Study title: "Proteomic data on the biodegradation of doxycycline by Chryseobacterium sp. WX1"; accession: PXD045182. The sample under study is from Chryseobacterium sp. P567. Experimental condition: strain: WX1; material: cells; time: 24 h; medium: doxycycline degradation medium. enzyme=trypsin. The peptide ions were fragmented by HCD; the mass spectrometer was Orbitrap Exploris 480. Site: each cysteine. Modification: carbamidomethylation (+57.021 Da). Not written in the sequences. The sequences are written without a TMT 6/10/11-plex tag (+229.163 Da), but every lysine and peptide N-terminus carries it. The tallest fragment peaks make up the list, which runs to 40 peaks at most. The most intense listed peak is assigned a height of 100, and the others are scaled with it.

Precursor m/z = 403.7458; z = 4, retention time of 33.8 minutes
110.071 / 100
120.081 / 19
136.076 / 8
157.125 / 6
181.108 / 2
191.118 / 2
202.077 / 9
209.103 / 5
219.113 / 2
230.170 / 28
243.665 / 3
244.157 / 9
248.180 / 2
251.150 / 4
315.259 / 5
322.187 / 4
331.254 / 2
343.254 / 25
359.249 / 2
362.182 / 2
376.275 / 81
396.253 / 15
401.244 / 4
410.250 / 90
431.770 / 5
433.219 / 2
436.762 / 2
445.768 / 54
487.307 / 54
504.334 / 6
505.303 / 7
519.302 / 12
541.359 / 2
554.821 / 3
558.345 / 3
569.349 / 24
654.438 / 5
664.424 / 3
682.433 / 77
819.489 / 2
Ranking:
#1 LPELHAFAQK: 99%
PTMs: only the fixed ones
Monoisotopic mass: 1610.9550 Da
Cleavages seen: 8 of 9
Protein: 3,4-dihydroxy-2-butanone 4-phosphate synthase (ribB, A0A411DK72)
Position in protein: 179-188
Explained peaks: 376.28 y1 +K; 504.33 y2 +Q; 343.25 b1 +L; 569.35 b3 +PE; 682.43 b4 +L; 819.49 b5 +H; 410.25 b5++; 445.77 b6++ +A; 519.30 b7++ +F; 554.82 b8++ +A; 359.25 y1-NH3; 487.31 y2-NH3; 244.16 y2-NH3++; 558.35 y3-NH3; 664.42 b4-H2O; 401.24 b5-H2O++; 436.76 b6-H2O++; 315.26 a1; 541.36 a3; 654.44 a4; 181.11 internal HA-CO; 191.12 internal AF-CO; 209.10 internal HA; 219.11 internal AF; 251.15 internal LH; 322.19 internal LHA; 110.07 immonium H; 120.08 immonium F; 230.17 tag ion